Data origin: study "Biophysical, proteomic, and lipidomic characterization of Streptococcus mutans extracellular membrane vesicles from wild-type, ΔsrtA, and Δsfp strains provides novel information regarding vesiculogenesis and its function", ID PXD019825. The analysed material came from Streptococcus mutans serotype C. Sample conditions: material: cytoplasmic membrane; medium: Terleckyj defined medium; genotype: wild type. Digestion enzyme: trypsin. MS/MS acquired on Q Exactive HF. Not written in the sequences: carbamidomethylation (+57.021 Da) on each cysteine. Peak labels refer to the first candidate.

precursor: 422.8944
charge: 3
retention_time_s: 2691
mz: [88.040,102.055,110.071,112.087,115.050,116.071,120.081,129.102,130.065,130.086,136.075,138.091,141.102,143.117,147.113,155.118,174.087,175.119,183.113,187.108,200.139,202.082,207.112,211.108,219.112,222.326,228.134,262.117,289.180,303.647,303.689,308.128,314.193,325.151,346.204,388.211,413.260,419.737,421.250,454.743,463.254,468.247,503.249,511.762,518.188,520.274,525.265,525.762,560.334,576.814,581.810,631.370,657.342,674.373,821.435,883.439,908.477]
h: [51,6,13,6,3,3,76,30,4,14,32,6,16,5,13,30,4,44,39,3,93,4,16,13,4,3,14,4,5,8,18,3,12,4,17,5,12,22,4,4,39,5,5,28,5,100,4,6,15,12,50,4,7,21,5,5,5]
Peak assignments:
y(1) +R: 175.119
y(4)²⁺ +FVR: 289.180
y(5)²⁺ +N: 346.204
y(6)²⁺ +F: 419.737
y(7)²⁺ +S: 463.254
y(8)²⁺ +N: 520.274
y(9)²⁺ +L: 576.814
b(2) +NL: 228.134
y(2)-NH3: 314.193
y(3)-NH3: 413.260
y(4)-NH3: 560.334
y(5)-NH3: 674.373
y(6)-NH3: 821.435
y(7)-NH3: 908.477
y(7)-NH3²⁺: 454.743
y(8)-NH3²⁺: 511.762
b(2)-NH3: 211.108
b(3)-NH3: 325.151
a(2): 200.139
internal NS-CO: 174.087
internal NS: 202.082
internal FN: 262.117
imm. R-NH3: 112.087
imm. F: 120.081
Top hit: NLNSFNFVRR
Confidence in the match: 99%
Formula: C56H87N19O15; Calculated mass: 1265.6629 Da; Mass error: -1.2 ppm; Intensity explained: 57%; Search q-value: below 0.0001; Protein match: Aspartyl/glutamyl-tRNA(Asn/Gln) amidotransferase subunit B (gatB, Q8DSG6); Protein's organism: Streptococcus mutans